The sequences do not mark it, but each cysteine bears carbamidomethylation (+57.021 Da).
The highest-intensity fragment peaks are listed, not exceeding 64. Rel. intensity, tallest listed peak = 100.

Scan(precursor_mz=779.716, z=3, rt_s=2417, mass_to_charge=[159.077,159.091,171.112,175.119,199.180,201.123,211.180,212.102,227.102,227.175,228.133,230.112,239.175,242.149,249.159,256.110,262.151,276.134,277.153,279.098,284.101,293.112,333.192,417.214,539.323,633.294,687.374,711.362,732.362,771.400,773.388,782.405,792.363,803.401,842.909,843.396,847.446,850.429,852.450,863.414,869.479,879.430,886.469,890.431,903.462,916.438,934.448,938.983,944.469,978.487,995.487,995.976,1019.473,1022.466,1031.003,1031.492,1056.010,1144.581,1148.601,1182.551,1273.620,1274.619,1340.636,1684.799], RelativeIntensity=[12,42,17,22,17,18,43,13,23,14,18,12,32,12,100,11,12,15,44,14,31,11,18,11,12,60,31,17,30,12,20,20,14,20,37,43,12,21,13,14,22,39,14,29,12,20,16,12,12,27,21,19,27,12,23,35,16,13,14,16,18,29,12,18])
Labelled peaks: y6 at 687.37; y7 at 850.43; y14 at 1684.80; y14(2+) at 842.91; y15(2+) at 916.44; y17(2+) at 995.49; y18(2+) at 1031.00; b2 at 277.15; b8 at 879.43; b9 at 978.49; y8-17 at 1019.47; y18-17(2+) at 1022.47; b4-18 at 417.21; b7-18 at 732.36; a2 at 249.16; int. ASA-18 at 212.10; int. ASA at 230.11; imm(W) at 159.09
Call: YLASAFPEVADHWYPSDLQK (high)
Monoisotopic mass: 2336.1113 Da; Explained intensity: 37%; Backbone bonds with an ion: 8 of 19; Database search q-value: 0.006

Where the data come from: The sample was obtained from Nicotiana benthamiana. Conditions of this sample: material: leaf; treatment: biotin labelling; time: 2 h; extract: streptavidin enrichment of biotinylated proteins. The peptides result from digestion with trypsin. The measurements used Q Exactive as the mass spectrometer and HCD for fragmentation.